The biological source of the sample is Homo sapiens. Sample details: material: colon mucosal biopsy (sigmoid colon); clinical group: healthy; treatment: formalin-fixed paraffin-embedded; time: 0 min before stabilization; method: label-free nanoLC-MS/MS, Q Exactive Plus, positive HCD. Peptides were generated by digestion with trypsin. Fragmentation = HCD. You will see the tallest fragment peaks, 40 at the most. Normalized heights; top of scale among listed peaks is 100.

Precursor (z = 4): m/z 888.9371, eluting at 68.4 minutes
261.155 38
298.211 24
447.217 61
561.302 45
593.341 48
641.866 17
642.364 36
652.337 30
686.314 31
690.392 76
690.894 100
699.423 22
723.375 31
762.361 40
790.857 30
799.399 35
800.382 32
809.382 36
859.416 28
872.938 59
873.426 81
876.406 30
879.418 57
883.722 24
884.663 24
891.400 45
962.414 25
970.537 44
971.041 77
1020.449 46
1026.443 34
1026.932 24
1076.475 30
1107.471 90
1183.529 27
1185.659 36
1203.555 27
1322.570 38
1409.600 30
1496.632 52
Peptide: LIAASSRPNQASSEGQFVVLSSSQSEESDLGEGGK isolated at M+1
Chance of being right: 0.90
Alternative assignments: none
Modified residues: none
Molecular formula: C147H239N43O59
Protein: DCC-interacting protein 13-alpha (APPL1, Q9UKG1)
Residues: 669-703
Peak labels: 261.155 y3 | 447.217 y5 | 762.361 y8 | 891.400 y9 | 1020.449 y10 | 1107.471 y11 | 1322.570 y13 | 1409.600 y14 | 1496.632 y15 | 298.211 b3 | 699.423 b7 | 799.399 b16++ | 872.938 b17++